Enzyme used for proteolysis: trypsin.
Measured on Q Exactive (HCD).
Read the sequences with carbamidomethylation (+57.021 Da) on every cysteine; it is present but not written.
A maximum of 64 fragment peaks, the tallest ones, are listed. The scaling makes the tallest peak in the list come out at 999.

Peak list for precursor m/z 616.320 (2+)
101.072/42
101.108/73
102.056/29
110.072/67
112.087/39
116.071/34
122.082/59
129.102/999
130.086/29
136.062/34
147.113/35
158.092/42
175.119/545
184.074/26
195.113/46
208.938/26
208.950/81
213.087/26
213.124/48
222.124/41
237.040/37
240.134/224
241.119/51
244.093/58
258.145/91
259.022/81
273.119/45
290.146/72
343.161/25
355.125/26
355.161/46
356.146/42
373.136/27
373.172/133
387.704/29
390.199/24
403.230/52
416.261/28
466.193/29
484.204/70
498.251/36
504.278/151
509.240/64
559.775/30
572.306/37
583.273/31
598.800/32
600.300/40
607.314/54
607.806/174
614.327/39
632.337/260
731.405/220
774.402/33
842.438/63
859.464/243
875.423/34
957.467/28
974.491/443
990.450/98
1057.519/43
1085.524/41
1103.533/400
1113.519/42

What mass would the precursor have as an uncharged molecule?
Computed: 1230.625 Da. Method: (m/z − 1.00728) × 2.

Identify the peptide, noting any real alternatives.
  KEDQVQTIDR (99%)

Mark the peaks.
y1: 175.12
y8: 974.49
y9: 1103.53
y5: 632.34
y7: 859.46
b2-H2O: 240.13
y6: 731.41
parent-NH3(2+): 607.81
y4: 504.28
b3: 373.17
b2: 258.15
a1: 101.11
y2: 290.15
b4-NH3: 484.20
y7-NH3: 842.44
internal DQ: 244.09
parent-H2O(2+): 607.31
y3: 403.23
b2-NH3: 241.12
b3-H2O: 355.16
y2-NH3: 273.12
b9: 1057.52
y1-NH3: 158.09
immonium Q: 101.07
b3-NH3: 356.15
y9-H2O: 1085.52
b5: 600.30
immonium R-NH3: 112.09
y5-H2O: 614.33
a5: 572.31
b5-NH3: 583.27
immonium E: 102.06
y8-NH3: 957.47
internal EDQ: 373.14
internal EDQ-H2O: 355.13
internal DQV: 343.16

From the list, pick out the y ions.
y1, y2, y3, y4, y5, y6, y7, y8 and y9.